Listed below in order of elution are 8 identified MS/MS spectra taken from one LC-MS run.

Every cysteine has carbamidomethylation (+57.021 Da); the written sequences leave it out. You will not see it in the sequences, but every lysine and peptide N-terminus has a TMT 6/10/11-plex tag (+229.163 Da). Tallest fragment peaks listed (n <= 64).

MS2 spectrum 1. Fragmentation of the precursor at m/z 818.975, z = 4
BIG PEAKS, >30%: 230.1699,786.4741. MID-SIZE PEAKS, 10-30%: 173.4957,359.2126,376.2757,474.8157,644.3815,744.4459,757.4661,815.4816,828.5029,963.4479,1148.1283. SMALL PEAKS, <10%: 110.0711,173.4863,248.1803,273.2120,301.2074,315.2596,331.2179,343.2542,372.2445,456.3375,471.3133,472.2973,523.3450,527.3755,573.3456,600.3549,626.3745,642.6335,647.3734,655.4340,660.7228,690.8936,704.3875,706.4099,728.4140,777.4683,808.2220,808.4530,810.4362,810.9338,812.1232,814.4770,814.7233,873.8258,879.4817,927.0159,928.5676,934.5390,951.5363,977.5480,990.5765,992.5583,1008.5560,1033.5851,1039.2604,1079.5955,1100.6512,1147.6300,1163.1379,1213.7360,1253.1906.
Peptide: ILAQITGTEHLKESETDNTKK
Certainty: 0.99
Next best: none
Explained peaks: 376.2757: y1, 474.8157: y4^2, 690.8936: y8^2, 706.4099: y12^3, 1253.1906: y16^2, 977.5480: y20^3, 343.2542: b1, 456.3375: b2, 527.3755: b3, 655.4340: b4, 647.3734: b10^2, 990.5765: b14^2, 660.7228: b14^3, 1163.1379: b17^2, 315.2596: a1, 814.4770: prec-H2O^4, 814.7233: prec-NH3^4, 110.0711: imm(H), 230.1699: intact tag
Probably co-isolated: EITALAPSTM[+15.9949]K, 2+, precursor 818.47. Ions: 472.2973: b2, 573.3456: b3, 644.3815: b4, 757.4661: b5, 828.5029: b6, 879.4817: y6, 992.5583: y7

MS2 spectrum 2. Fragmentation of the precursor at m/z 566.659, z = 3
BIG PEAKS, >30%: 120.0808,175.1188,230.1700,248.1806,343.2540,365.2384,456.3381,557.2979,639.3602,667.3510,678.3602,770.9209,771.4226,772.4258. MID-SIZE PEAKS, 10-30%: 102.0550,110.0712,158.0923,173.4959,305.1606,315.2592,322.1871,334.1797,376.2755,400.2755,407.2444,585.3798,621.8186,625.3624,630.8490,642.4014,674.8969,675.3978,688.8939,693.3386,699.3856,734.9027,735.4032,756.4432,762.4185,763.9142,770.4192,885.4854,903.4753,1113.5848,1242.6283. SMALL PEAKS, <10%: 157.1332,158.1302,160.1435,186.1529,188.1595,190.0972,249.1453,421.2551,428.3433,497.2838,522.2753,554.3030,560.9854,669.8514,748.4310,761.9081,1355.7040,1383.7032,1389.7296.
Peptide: LLAGPCTLSPQRR
Certainty: 0.90
Next best: none
Explained peaks: 175.1188: y1, 322.1871: y5^2, 756.4432: y6, 1242.6283: y11, 621.8186: y11^2, 1355.7040: y12, 678.3602: y12^2, 343.2540: b1, 456.3381: b2, 762.4185: b12^2, 158.0923: y1-NH3, 625.3624: y5-H2O, 669.8514: y12-NH3^2, 315.2592: a1, 428.3433: a2, 560.9854: prec-NH3^3, 230.1700: intact tag

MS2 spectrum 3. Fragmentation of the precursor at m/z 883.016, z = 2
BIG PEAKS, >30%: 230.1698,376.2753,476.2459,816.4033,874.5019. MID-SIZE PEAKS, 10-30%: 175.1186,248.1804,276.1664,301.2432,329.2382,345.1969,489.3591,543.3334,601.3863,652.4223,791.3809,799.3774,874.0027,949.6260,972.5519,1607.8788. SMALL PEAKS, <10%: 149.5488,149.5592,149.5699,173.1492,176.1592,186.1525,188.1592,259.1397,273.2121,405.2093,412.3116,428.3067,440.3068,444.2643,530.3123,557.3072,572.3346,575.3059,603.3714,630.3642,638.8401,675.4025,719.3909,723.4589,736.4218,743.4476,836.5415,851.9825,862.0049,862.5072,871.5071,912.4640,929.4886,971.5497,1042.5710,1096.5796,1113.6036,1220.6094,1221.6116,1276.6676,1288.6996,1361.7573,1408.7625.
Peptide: GEREDLIAYLK
Certainty: 0.99
Next best: none
Explained peaks: 376.2753: y1, 489.3591: y2, 652.4223: y3, 723.4589: y4, 836.5415: y5, 949.6260: y6, 675.4025: y9^2, 572.3346: b3, 816.4033: b5, 929.4886: b6, 1042.5710: b7, 1113.6036: b8, 557.3072: b8^2, 1276.6676: b9, 638.8401: b9^2, 799.3774: b5-NH3, 912.4640: b6-NH3, 1096.5796: b8-NH3, 874.0027: prec-H2O^2, 874.5019: prec-NH3^2, 230.1698: intact tag
Probably co-isolated: VVDSLQTSLDAETR, 2+, precursor 881.97. Ions: 175.1186: y1, 276.1664: y2, 405.2093: y3, 428.3067: b2, 476.2459: y4, 543.3334: b3, 630.3642: b4, 743.4476: b5, 871.5071: b6, 972.5519: b7, 1220.6094: y11

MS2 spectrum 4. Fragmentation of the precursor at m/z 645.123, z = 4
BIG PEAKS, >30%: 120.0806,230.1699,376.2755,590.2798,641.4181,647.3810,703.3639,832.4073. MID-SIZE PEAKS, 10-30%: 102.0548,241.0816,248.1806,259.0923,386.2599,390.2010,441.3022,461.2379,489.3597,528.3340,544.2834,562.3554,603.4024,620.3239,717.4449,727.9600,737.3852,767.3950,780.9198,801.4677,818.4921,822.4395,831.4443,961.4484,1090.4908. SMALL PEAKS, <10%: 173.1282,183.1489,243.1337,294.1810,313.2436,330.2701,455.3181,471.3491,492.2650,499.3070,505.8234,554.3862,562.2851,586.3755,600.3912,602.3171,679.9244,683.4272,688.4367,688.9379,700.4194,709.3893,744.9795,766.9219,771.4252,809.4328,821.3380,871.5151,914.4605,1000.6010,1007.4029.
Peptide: LSCFVTGEPKPEIVWK
Certainty: 0.90
Next best: none
Explained peaks: 376.2755: y1, 562.3554: y2, 1000.6010: y6, 727.9600: y8^2, 871.5151: y11^2, 737.3852: b4, 709.3893: a4, 102.0548: imm(E), 120.0806: imm(F), 230.1699: intact tag
Probably co-isolated: CAELEEELKTVTNNLK, 4+, precursor 645.36. Ions: 461.2379: b2, 489.3597: y2, 590.2798: b3, 603.4024: y3, 703.3639: b4, 717.4449: y4, 818.4921: y5, 832.4073: b5, 961.4484: b6, 1090.4908: b7

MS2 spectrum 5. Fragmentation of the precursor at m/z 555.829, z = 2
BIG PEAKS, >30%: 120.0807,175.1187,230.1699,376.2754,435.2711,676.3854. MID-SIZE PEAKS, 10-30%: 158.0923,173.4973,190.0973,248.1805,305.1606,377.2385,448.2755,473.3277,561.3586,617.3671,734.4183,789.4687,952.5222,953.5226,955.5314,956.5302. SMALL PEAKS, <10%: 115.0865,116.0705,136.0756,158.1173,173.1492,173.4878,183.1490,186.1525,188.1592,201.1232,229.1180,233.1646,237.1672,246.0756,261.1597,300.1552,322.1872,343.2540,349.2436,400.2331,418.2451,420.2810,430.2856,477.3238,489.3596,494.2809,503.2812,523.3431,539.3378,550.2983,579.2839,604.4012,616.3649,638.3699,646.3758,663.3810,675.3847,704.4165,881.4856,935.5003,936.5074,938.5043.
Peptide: FALDLFR
Certainty: 0.99
Next best: none
Explained peaks: 175.1187: y1, 322.1872: y2, 435.2711: y3, 550.2983: y4, 663.3810: y5, 734.4183: y6, 377.2385: b1, 448.2755: b2, 561.3586: b3, 676.3854: b4, 789.4687: b5, 158.0923: y1-NH3, 305.1606: y2-NH3, 418.2451: y3-NH3, 349.2436: a1, 420.2810: a2, 201.1232: LD-CO internal, 229.1180: LD internal, 233.1646: LF-CO internal, 261.1597: LF internal, 300.1552: ALD internal, 120.0807: imm(F), 230.1699: intact tag

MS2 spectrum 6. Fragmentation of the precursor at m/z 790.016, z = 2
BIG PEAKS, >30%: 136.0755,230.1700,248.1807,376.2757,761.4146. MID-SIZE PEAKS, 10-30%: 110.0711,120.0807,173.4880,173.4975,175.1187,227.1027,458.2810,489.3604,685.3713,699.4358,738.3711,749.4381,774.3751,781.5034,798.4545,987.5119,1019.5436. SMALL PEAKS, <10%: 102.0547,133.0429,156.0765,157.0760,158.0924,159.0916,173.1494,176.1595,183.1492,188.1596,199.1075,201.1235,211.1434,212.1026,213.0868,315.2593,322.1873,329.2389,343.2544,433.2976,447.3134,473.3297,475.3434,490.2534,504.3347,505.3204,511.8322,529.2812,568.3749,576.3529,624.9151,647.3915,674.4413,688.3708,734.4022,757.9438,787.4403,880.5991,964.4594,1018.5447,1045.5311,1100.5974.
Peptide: VRVDLLPLLVGR
Certainty: 0.90
Next best: none
Explained peaks: 175.1187: y1, 880.5991: y8, 329.2389: b1, 699.4358: b4, 511.8322: b7^2, 568.3749: b8^2, 624.9151: b9^2, 158.0924: y1-NH3, 781.5034: prec-NH3^2, 230.1700: intact tag

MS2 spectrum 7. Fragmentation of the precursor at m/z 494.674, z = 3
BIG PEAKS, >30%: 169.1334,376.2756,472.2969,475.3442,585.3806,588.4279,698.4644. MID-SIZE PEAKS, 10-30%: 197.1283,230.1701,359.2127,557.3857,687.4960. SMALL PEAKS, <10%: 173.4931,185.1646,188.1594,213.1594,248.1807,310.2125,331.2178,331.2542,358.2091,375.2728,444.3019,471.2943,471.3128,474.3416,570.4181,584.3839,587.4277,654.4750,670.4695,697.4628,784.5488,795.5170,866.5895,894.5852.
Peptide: ELLLPVLVK
Certainty: 0.99
Next best: none
Explained peaks: 376.2756: y1, 475.3442: y2, 588.4279: y3, 687.4960: y4, 784.5488: y5, 375.2728: y8^3, 359.2127: b1, 472.2969: b2, 585.3806: b3, 698.4644: b4, 795.5170: b5, 894.5852: b6, 570.4181: y3-H2O, 670.4695: y4-NH3, 331.2178: a1, 444.3019: a2, 557.3857: a3, 866.5895: a6, 169.1334: PV-CO internal, 185.1646: VL-CO internal, 197.1283: PV internal, 213.1594: VL internal, 310.2125: LPV internal, 230.1701: intact tag

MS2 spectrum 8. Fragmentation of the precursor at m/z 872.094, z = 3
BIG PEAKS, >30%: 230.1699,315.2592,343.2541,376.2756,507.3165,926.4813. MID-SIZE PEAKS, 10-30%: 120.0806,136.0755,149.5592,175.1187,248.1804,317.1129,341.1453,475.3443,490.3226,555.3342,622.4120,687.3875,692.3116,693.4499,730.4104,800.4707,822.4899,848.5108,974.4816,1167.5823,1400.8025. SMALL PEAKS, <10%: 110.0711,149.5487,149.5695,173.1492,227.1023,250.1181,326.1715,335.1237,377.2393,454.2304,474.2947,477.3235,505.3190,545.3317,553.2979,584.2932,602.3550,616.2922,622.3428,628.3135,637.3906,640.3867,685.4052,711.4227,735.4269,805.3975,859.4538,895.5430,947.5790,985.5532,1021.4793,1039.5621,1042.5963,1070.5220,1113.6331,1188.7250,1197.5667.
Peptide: FIFSSDITNEPPEVFQDM[+15.9949]PR
Certainty: 0.90
Next best: none
Explained peaks: 175.1187: y1, 616.2922: y10^2, 377.2393: b1, 490.3226: b2, 637.3906: b3, 926.4813: b6, 1039.5621: b7, 1070.5220: y9-CH4SO, 1167.5823: y10-CH4SO, 584.2932: y10-CH4SO^2, 120.0806: imm(F), 230.1699: intact tag
Probably co-isolated: IPDQLVILDMK, 2+, precursor 872.03. Ions: 376.2756: y1, 507.3165: y2, 555.3342: b3, 622.3428: y3, 735.4269: y4, 848.5108: y5, 895.5430: b6, 947.5790: y6, 1188.7250: y8, 1400.8025: y10

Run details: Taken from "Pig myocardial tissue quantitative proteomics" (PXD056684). The sample derives from Sus scrofa domesticus. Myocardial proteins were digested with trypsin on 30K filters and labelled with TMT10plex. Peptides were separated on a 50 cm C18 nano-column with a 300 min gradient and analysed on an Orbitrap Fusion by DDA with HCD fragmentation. Recorded for this sample: strain: Large White; material: myocardial tissue. Digestion of the proteins employed trypsin. Instrument: Orbitrap Fusion (fragmentation by HCD).